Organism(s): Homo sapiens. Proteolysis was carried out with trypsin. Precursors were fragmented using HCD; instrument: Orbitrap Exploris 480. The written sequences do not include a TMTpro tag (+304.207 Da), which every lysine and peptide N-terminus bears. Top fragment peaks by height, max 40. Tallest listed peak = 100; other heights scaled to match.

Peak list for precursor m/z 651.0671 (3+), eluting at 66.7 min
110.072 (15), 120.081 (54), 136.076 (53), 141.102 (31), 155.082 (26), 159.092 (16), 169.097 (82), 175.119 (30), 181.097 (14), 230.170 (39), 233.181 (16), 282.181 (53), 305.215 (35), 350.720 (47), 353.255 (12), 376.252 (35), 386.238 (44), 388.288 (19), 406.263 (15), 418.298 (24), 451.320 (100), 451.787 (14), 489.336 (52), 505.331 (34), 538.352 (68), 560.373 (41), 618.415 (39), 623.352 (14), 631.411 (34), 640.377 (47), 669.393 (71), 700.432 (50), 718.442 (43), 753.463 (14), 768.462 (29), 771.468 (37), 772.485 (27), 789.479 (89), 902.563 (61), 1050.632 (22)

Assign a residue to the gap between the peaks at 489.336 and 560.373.
Measured gap 71.037 versus residue mass 71.037: a match to alanine (A).

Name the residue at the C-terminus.
Residue: lysine (K).

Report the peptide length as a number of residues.
Residue count: 14.

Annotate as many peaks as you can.
451.320: y1 +K, 538.352: y2 +S, 669.393: y3 +M, 768.462: y4 +V, 376.252: b1 +A, 489.336: b2 +L, 560.373: b3 +A, 631.411: b4 +A, 718.442: b5 +S, 789.479: b6 +A, 902.563: b7 +L, 700.432: b5-H2O, 771.468: b6-H2O, 141.102: int. PA-CO, 169.097: int. PA, 282.181: int. ALP, 305.215: tag ion

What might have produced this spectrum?
ALAASALPALVMSK - 0.99